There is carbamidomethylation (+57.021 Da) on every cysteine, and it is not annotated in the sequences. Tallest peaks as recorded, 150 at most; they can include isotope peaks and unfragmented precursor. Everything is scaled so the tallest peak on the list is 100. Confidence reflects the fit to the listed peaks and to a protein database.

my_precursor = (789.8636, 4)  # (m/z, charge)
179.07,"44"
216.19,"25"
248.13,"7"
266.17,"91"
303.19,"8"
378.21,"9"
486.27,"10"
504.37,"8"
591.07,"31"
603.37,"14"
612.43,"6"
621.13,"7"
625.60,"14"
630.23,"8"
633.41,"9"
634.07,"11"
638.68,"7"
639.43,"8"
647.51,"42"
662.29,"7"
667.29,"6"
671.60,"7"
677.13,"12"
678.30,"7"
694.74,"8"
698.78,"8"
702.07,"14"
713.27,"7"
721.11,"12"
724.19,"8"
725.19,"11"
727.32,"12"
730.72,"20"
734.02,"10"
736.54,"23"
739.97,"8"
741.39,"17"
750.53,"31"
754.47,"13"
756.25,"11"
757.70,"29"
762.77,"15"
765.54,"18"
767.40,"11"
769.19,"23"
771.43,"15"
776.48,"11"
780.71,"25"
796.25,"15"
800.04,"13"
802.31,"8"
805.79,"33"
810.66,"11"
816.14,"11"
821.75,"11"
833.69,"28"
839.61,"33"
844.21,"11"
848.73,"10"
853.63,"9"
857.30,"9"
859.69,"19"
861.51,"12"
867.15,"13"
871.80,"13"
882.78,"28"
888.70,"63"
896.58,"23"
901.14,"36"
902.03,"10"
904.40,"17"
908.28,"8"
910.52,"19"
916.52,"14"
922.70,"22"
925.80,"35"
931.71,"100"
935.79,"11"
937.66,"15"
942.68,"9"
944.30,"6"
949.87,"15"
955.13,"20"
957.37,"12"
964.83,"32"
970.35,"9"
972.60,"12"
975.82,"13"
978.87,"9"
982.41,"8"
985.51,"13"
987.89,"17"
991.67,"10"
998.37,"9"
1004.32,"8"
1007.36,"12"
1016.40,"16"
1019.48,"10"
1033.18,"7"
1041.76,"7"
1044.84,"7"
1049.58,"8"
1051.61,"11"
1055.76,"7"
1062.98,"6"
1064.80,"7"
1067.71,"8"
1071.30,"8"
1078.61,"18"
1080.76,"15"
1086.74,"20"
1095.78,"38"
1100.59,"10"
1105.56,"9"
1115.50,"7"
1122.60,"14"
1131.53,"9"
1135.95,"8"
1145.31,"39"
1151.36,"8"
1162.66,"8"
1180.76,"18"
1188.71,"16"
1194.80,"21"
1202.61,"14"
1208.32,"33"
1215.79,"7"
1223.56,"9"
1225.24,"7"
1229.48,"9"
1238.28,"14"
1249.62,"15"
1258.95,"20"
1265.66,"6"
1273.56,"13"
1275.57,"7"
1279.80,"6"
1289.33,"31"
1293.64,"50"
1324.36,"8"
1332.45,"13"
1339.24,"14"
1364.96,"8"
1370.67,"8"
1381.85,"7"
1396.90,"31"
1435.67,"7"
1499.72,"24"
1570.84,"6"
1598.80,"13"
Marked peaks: y1 179.07; b2 216.19; y2-H2O 248.13; y2 266.17; b3 303.19; b5-H2O 486.27; b5 504.37; b12^2 591.07; b13^2 647.51; b16^2 796.25; b24^3 805.79; b25^3 839.61; b26^3 or b18^2 888.70; b27^3 931.71; b28^3 964.83; b22^2 1095.78; b11-H2O 1105.56; b12-H2O 1162.66; b12 1180.76; b24^2 1208.32; b25^2 1258.95; a13 1265.66; b13-H2O 1275.57; b13 1293.64; b26^2 1332.45; b27^2 1396.90
Plausible peptides:
1. SQSSNPGEAKHGIPEAADVRGTPQTM[+15.9949]EVSC (99%)
PTMs: oxidation on M26
Elemental formula: C127H206N40O50S2
Monoisotopic mass: 3155.4248 Da
Protein: Protein NDRG3 isoform X1 (NDRG3, A0A6J0ST60)
Protein positions: 358-387
Organism: Pogona vitticeps
Residues the ladder does not order: S1-Q2, S4-N5, P6-G12, P14-A16, A17-T22, P23-Q24

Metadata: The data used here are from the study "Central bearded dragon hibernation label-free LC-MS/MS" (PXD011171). Sampled organism(s): Pogona vitticeps. Proteins were subjected to digestion with trypsin. Spectrometer: Orbitrap Fusion Lumos. Low-resolution MS/MS; allow 0.5 m/z on fragment masses.